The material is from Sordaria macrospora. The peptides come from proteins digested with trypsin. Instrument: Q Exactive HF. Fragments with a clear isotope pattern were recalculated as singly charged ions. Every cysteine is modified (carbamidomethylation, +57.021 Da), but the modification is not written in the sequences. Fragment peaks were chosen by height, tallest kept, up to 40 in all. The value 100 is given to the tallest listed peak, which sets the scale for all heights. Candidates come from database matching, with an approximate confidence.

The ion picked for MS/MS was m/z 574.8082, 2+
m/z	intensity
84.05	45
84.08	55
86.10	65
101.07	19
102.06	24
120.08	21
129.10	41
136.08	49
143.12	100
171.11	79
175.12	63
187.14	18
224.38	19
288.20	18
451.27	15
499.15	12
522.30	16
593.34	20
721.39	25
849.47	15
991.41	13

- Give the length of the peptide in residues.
  10 residues in total.

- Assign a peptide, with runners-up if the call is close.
  - VAEQQAAYLR: very strong

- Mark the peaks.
  175.12 y1
288.20 y2
451.27 y3
522.30 y4
593.34 y5
721.39 y6
849.47 y7
171.11 b2
143.12 a2
84.05 imm. E-H2O
86.10 imm. L/I
101.07 imm. Q
102.06 imm. E
136.08 imm. Y

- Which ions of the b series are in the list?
  b2.